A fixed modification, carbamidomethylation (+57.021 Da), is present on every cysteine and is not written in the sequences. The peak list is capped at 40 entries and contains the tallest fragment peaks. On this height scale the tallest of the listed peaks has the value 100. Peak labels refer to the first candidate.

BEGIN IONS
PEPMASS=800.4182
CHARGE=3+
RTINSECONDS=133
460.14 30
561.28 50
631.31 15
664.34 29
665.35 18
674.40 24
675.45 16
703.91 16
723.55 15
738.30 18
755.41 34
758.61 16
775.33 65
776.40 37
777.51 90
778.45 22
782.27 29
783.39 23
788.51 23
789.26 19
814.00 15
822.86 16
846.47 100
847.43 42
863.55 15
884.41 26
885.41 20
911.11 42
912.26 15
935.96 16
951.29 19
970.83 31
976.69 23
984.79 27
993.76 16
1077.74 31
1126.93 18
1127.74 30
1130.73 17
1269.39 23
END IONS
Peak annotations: y4 460.14, y5 +T 561.28, y6 +L 674.40, y7 +T 775.33, y8 +A 846.47, y11 +GNL 1130.73, y14 2+ +EE[Methyl]L 758.61, y15 2+ +E 822.86, y17 2+ +LL 935.96, y18 2+ +D 993.76, b7 755.41, b8 +E 884.41, b14 2+ 777.51, b16 2+ +AT 863.55, b18 2+ +LT 970.83, b20 2+ +DV 1077.74, b21 2+ +V 1126.93, y15-H2O 2+ 814.00, b7-NH3 738.30, b17-H2O 2+ 911.11, y7 isotope 776.40, y8 isotope 847.43
Assignment: ANEVDLLEEE[Methyl]LGNLATLTDVVK, very low, 20% / ANEVDLLEE[Methyl]ELGNLATLTDVVK, very low, 20%

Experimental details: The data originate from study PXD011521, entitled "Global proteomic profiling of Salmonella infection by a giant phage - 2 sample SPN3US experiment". The digesting enzyme was trypsin. Which instrument? LTQ Orbitrap Velos. Fragment tolerance: 0.5 m/z.